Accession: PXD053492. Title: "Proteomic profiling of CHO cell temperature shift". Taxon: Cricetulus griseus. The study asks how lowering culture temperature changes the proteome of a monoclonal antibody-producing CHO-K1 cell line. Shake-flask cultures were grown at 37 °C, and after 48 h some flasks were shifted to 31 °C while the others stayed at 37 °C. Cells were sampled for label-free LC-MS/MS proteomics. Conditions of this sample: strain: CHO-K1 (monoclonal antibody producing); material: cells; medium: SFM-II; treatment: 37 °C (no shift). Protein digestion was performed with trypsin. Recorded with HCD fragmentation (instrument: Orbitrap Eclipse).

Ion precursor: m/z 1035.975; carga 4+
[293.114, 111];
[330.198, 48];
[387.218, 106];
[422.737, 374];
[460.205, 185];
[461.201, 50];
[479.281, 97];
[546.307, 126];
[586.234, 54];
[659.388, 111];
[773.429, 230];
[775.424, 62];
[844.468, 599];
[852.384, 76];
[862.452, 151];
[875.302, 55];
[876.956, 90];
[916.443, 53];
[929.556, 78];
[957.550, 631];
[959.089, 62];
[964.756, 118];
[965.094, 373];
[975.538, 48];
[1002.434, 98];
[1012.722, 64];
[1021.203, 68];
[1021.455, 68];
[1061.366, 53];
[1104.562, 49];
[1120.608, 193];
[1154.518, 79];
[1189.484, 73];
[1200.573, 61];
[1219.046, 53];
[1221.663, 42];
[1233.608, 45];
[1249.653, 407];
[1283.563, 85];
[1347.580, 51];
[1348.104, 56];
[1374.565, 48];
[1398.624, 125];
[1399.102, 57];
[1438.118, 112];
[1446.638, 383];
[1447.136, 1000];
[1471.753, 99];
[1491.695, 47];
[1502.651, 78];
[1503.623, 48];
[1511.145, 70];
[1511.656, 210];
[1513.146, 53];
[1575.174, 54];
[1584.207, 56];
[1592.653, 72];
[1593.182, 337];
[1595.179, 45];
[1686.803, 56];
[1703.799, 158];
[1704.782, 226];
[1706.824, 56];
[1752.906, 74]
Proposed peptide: RFEIINAIYEPTEEEC(cam)EWKPDEEEEISEELKEK 0.99
Modifications: carbamidomethylation on C16
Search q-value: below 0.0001
Residues the ladder does not order: R1-I4, P11-T12, E13-W18, P20-D21, E28-K33
Fragment matches: y23++ iso1 (1447.14), b8 (957.55), b7 (844.47), b10 (1249.65), y23++ (1446.64), b7++ (422.74), y23+++ iso1 (965.09), b6 (773.43), y24++ iso1 (1511.66), b9 (1120.61), y14 (1703.80), y7 (862.45), b4 (546.31), y23+++ (964.76), y23-NH3++ (1438.12), b5 (659.39), int YE (293.11), b6++ (387.22), b8++ (479.28), a8 (929.56), y24-NH3++ (1502.65), y14++ (852.38), y24++ (1511.15), y6 (775.42), b25-NH3++ (1575.17), int PTEEE (586.23), y15++ (916.44), y21++ (1347.58), y9 (1104.56), y8 (975.54), b5++ (330.20), y12 (1491.70), y10 (1233.61), a10 (1221.66)